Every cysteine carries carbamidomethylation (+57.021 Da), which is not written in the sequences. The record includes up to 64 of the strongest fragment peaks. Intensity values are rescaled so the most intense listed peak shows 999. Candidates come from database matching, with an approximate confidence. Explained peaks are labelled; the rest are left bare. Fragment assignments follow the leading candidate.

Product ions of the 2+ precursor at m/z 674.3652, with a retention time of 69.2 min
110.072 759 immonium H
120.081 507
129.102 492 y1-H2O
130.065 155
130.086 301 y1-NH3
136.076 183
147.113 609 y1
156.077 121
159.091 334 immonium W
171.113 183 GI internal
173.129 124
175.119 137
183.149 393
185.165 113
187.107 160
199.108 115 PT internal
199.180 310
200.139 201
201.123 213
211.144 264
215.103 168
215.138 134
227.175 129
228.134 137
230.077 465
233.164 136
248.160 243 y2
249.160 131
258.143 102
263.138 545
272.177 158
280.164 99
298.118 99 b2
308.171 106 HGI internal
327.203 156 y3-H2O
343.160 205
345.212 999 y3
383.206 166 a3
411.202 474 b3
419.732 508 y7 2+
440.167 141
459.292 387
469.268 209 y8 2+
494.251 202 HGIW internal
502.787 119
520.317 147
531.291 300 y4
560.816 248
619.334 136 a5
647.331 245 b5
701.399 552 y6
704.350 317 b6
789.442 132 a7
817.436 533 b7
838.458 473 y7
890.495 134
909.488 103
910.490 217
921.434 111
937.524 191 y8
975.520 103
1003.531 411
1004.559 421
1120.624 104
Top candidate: [Gln->pyro-Glu]-QWIVHGIWPTK
Estimated probability: 99%
Also possible: none in contention
Elemental formula: C67H94N16O14; Precursor mass error: +1.7 ppm; Matched intensity: 53%; Bonds covered: 9 of 10; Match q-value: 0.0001; Precursor neutral mass: 1346.716 Da

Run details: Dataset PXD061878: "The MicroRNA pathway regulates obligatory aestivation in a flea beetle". Sample from Psylliodes chrysocephalus. Recorded for this sample: material: whole body, adult females (pool of 4). Protein digestion was performed with trypsin. Run on Q Exactive, fragmented with HCD.